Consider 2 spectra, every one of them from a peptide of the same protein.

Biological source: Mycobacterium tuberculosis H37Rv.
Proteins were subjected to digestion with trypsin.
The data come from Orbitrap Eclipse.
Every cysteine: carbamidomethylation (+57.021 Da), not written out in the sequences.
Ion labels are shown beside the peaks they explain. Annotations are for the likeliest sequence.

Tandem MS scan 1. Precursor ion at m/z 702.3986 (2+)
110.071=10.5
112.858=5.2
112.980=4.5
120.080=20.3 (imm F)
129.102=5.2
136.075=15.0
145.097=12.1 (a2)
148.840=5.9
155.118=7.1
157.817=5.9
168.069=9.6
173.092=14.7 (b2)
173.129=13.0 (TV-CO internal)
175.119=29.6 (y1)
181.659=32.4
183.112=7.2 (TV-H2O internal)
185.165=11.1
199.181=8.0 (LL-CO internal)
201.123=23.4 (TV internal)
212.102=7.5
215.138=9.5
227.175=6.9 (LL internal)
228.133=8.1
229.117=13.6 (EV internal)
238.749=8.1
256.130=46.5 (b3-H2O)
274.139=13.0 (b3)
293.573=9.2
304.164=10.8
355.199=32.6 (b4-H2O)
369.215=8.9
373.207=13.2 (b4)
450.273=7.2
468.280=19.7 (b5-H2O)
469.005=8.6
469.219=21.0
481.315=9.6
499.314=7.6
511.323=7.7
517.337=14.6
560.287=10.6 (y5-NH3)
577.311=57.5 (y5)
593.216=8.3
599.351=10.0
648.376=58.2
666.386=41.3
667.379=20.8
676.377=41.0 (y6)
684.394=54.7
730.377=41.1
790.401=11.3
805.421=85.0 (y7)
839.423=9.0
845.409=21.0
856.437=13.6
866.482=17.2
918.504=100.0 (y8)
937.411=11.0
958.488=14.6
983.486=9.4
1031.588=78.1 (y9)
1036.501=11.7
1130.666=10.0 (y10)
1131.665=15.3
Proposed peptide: TATVLLEVPFSAR
Match confidence: confident

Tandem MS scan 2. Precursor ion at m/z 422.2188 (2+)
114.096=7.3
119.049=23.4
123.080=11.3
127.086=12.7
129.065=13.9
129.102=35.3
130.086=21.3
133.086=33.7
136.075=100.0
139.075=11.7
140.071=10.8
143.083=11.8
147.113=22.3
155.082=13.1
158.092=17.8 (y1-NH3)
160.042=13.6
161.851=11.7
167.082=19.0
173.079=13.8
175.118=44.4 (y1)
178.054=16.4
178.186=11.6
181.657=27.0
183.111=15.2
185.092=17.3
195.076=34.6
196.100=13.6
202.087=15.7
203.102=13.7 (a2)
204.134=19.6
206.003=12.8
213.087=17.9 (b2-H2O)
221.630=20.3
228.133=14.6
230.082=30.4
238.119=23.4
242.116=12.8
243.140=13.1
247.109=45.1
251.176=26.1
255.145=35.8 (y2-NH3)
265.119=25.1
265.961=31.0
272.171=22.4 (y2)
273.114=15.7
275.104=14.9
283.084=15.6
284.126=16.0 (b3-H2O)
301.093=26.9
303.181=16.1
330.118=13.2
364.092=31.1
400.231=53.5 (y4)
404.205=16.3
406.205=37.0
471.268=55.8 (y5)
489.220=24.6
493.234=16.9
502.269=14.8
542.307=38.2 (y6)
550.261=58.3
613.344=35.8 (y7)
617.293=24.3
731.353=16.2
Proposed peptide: ETAAAGAPR
Match confidence: confident

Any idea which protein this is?
Mycocyclosin synthase (cyp121, P9WPP7).

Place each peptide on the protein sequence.
TATVLLEVPFSAR (2-14), ETAAAGAPR (64-72).

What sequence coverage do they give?
Of 396 residues, they cover 22 (6%).